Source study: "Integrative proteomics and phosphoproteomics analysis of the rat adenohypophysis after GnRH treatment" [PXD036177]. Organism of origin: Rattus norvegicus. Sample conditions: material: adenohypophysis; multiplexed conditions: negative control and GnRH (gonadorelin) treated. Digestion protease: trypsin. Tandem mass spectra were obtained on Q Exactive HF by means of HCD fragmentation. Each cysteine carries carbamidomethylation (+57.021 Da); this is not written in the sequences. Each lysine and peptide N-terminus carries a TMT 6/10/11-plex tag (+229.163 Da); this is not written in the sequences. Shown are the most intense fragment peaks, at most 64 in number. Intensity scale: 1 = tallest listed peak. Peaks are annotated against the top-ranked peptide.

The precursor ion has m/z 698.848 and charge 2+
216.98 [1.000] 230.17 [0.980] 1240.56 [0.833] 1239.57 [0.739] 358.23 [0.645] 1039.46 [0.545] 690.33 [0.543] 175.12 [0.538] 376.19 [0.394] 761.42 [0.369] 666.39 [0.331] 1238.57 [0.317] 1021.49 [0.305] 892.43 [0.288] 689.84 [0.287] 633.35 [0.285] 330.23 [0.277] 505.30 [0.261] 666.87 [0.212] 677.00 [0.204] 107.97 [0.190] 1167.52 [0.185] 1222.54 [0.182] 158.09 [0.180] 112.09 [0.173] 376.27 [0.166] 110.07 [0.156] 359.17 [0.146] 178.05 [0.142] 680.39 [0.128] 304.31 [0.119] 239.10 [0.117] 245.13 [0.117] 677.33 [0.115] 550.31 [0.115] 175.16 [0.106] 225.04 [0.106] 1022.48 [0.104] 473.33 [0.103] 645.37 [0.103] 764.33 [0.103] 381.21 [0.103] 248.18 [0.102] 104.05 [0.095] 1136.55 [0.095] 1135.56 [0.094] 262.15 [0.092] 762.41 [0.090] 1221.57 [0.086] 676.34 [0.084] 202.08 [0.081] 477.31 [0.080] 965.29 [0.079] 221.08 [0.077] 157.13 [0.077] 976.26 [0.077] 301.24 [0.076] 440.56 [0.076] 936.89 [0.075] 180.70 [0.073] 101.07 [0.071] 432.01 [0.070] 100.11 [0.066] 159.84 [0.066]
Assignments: 175.12: y1+ | 262.15: y2+ | 376.19: y3+ | 764.33: y6+ | 1039.46: y8+ | 358.23: b1+ | 505.30: b2+ | 633.35: b3+ | 761.42: b4+ | 1021.49: b6+ | 158.09: y1-NH3+ | 245.13: y2-NH3+ | 359.17: y3-NH3+ | 330.23: a1+ | 477.31: a2+ | 689.84: precursor-H2O++ | 690.33: precursor-NH3++ | 101.07: imm(Q) | 104.05: imm(M) | 112.09: imm(R-NH3) | 230.17: whole tag
Sequence: QFQQMENSR (99%)
Modified residues: only the fixed ones
Molecular formula: C55[13C]4H94N17[15N]O19S
Calculated mass: 1395.6768 Da
Share of listed intensity explained: 46%
Bond coverage: 7 of 8
Observed mass: 1395.681 Da
Order not shown by the fragments: M5-E6